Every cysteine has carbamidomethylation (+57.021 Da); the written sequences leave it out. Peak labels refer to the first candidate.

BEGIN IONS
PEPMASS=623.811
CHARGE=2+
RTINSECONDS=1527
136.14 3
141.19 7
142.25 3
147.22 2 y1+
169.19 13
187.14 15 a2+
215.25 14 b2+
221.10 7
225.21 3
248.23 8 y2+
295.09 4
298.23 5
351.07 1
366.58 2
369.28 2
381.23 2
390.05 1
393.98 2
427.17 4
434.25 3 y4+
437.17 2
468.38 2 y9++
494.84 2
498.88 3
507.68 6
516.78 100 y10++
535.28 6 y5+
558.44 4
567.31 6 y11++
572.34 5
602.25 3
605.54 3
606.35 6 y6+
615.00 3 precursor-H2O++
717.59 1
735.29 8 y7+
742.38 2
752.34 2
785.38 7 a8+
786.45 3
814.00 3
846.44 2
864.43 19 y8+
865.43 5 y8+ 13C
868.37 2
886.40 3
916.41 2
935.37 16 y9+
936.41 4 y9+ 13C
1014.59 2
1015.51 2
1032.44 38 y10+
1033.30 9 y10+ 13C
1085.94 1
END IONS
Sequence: LTPAEEATGETK (prob. 99%)
Modifications: none
Elemental formula: C52H87N13O22
Monoisotopic mass: 1245.6089 Da
Share of listed intensity explained: 71%
Species: Danio rerio
Observed mass: 1245.607 Da
Order not shown by the fragments: G9-E10

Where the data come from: In terms of species, the sample is from Danio rerio. The study characterises extracellular vesicles (exosomes) in zebrafish using CD63-pHluorin as a marker. EVs from cultured zebrafish fibroblasts were profiled first. Then EVs from dissociated 3 dpf embryos expressing CD63-pHluorin in the yolk syncytial layer were enriched by GFP-trap and compared with a background pull-down from non-expressing control embryos. Digestion protease: trypsin. The peptide ions were fragmented by HCD; the mass spectrometer was LTQ Orbitrap. Fragment masses are of low resolution, good to about 0.5 m/z.